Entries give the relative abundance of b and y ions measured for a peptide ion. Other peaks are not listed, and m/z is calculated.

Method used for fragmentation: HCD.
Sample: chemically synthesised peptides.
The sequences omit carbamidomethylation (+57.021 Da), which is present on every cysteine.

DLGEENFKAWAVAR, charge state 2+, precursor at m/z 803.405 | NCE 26
175.119  14 "y1"
229.118  16 "b2"
246.156  19 "y2"
286.140  14 "b3"
345.224  14 "y3"
415.182  14 "b4"
416.262  30 "y4"
531.796  11 "y9^2"
544.225  11 "b5"
596.317  33 "y10^2"
602.341  36 "y5"
631.296  1 "b11^2"
658.268  7 "b6"
660.838  15 "y11^2"
673.378  65 "y6"
680.830  7 "b12^2"
689.349  92 "y12^2"
745.891  100 "y13^2"
801.473  51 "y7"
805.336  21 "b7"
933.431  4 "b8"
948.541  25 "y8"
1004.468  14 "b9"
1062.584  30 "y9"
1190.548  5 "b10"
1191.627  19 "y10"
1261.585  4 "b11"
1320.670  3 "y11"
1360.653  6 "b12"
1377.691  8 "y12"
1431.690  2 "b13"

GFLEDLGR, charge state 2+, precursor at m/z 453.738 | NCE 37
175.119  28 "y1"
205.097  25 "b2"
232.140  10 "y2"
318.181  2 "b3"
345.224  100 "y3"
460.251  41 "y4"
589.294  57 "y5"
702.378  46 "y6"

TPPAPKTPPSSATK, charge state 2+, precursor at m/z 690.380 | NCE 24
147.113  5 "y1"
199.108  27 "b2"
248.160  6 "y2"
296.160  5 "b3"
367.198  40 "b4"
507.285  5 "y10^2"
591.330  100 "y12^2"
617.327  17 "b13^2"
639.856  89 "y13^2"
687.367  27 "y7"
788.415  4 "y8"
1013.563  61 "y10"
1084.600  6 "y11"
1181.652  74 "y12"
1233.647  5 "b13"

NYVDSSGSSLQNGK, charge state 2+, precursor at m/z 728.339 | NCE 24
147.113  1 "y1"
204.134  6 "y2"
278.114  70 "b2"
318.177  12 "y3"
377.182  58 "b3"
446.236  10 "y4"
482.738  1 "y10^2"
492.209  11 "b4"
559.320  5 "y5"
579.241  6 "b5"
589.786  8 "y12^2"
646.352  10 "y6"
666.273  4 "b6"
671.318  5 "y13^2"
723.294  1 "b7"
733.384  9 "y7"
790.405  30 "y8"
810.326  2 "b8"
877.437  25 "y9"
897.358  1 "b9"
964.469  34 "y10"
1010.443  2 "b10"
1079.496  100 "y11"
1138.501  4 "b11"
1178.565  65 "y12"
1252.544  1 "b12"

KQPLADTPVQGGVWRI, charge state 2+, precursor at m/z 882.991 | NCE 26
257.161  23 "b2"
288.203  3 "y2"
354.214  2 "b3"
467.298  5 "b4"
474.282  4 "y3"
506.290  2 "y9^2"
538.335  6 "b5"
556.814  1 "y10^2"
573.351  1 "y4"
630.372  2 "y5"
649.846  1 "y12^2"
653.362  15 "b6"
687.394  10 "y6"
706.388  1 "y13^2"
754.409  8 "b7"
754.915  100 "y14^2"
815.452  7 "y7"
817.444  6 "b15^2"
818.944  15 "y15^2"
851.462  1 "b8"
914.521  2 "y8"
950.531  2 "b9"
1011.573  37 "y9"
1078.589  2 "b10"
1112.621  28 "y10"
1227.648  17 "y11"
1291.700  1 "b13"
1298.685  13 "y12"
1411.769  2 "y13"
1508.822  23 "y14"

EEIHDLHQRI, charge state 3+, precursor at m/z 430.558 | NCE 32
132.102  17 "y1"
259.092  9 "b2"
277.164  51 "y4^2"
288.203  10 "y2"
333.706  19 "y5^2"
391.219  13 "y6^2"
416.262  61 "y3"
459.749  100 "y7^2"
516.291  11 "y8^2"
553.320  48 "y4"
579.786  3 "b9^2"
624.262  5 "b5"
666.405  35 "y5"
781.432  48 "y6"
918.490  5 "y7"